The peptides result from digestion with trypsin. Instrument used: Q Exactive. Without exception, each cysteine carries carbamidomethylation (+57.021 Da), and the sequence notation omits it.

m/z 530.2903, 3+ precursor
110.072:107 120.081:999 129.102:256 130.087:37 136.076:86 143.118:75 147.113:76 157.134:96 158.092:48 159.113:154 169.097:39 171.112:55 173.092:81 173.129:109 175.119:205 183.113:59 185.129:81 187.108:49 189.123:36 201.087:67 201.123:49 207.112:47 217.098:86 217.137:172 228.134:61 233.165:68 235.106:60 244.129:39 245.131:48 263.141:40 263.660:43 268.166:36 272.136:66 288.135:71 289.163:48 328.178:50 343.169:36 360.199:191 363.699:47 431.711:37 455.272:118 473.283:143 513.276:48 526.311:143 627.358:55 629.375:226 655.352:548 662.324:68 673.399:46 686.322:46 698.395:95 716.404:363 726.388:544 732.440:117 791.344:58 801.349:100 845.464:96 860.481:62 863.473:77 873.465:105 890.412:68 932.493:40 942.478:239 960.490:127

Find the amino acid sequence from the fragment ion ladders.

Neutral mass 1587.849 Da (precursor m/z 530.2903, 3+).

y fragments, read from the C-terminus, starting with one water and one proton (19.018):
y1 175.119: +156.101 = R
y2 289.163: +114.044 = N
y3 360.199: +71.036 = A
y4 473.283: +113.084 = L/I
y? 629.375: +156.092 = possibly R, or G + V
y? 716.404: +87.029 = S
y? 863.473: +147.069 = F
Step from the last y ion to MH+: 725.38 = an unresolved gap

b series, reading in from the N-terminus, initial value a proton (1.007):
b? 455.272: +454.265 = an unresolved gap
b? 526.311: +71.039 = A
b? 655.352: +129.041 = E
b? 726.388: +71.036 = A
b? 873.465: +147.077 = F
b? 960.490: +87.025 = S

Sequence with mass gaps: <454.265>AEAFS<156.092>LANR. I and L are not distinguished.

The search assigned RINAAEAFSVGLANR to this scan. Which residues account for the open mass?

454.265 = RINA (calculated 454.265)
156.092 = VG (calculated 156.090)
Calculated mass 1587.848 Da; observed 1587.849 Da.

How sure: 99%
Assigned peaks: 120.081 is immonium F, 143.118 is internal-GL-CO, 157.134 is internal-LA-CO, 158.092 is y1-NH3, 159.113 is internal-SV-CO, 169.097 is internal-SV-H2O, 171.112 is internal-GL, 173.092 is internal-AE-CO, 175.119 is y1, 185.129 is internal-LA, 187.108 is internal-SV, 201.087 is internal-AE, 207.112 is internal-FS-CO, 217.098 is internal-FS-H2O, 228.134 is internal-IN, 235.106 is internal-FS, 244.129 is internal-SVG, 263.660 is b5²⁺, 272.136 is y2-NH3, 289.163 is y2, 328.178 is b6²⁺, 343.169 is y3-NH3, 360.199 is y3, 363.699 is b7²⁺, 455.272 is b4, 473.283 is y4, 513.276 is y5-NH3, 526.311 is b5, 627.358 is a6, 629.375 is y6, 655.352 is b6, 698.395 is y7-H2O, 716.404 is y7, 726.388 is b7, 845.464 is y8-H2O, 863.473 is y8, 873.465 is b8, 932.493 is a9, 942.478 is b9-H2O, 960.490 is b9